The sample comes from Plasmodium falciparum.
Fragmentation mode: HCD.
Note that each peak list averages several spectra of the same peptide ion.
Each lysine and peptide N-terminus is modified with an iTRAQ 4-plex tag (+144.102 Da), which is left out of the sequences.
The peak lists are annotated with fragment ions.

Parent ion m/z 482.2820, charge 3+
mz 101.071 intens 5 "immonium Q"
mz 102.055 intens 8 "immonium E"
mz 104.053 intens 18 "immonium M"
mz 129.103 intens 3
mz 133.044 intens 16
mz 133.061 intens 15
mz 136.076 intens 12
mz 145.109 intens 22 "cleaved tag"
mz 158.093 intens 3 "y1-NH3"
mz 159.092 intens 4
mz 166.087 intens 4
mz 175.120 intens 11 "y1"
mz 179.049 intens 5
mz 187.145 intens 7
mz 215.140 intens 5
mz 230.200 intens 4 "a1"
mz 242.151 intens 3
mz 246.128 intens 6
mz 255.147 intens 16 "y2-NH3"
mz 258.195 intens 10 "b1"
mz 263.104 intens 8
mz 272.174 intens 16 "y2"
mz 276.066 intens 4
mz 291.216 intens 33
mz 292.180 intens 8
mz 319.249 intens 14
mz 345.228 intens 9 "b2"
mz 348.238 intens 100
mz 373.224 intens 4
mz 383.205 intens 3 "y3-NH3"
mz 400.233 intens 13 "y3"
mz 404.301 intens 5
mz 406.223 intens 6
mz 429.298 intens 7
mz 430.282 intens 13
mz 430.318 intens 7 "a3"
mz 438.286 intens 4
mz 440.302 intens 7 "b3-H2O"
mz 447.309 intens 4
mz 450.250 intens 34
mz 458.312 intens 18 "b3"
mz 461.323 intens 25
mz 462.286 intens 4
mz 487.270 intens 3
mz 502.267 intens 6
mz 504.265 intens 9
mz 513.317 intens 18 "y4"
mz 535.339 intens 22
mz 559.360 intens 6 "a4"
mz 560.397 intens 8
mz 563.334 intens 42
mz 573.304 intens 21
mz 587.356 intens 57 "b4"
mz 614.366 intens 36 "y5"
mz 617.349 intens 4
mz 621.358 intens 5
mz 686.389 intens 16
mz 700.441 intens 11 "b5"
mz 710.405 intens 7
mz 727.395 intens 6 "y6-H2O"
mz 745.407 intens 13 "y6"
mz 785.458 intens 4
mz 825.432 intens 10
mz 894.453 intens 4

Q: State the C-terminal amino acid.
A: It is arginine (R).

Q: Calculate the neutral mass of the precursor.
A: Multiplying (m/z − 1.00728) by 3 gives a neutral mass of 1443.824 Da.

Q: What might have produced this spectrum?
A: ISLEIMTLQPR, very strong

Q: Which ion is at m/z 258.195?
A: The ion at m/z 258.195 is b1, corresponding to the first residue (I), charge 1+.

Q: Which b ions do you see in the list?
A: b1, b2, b3, b4 and b5.

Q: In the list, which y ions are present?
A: y1, y2, y3, y4, y5 and y6.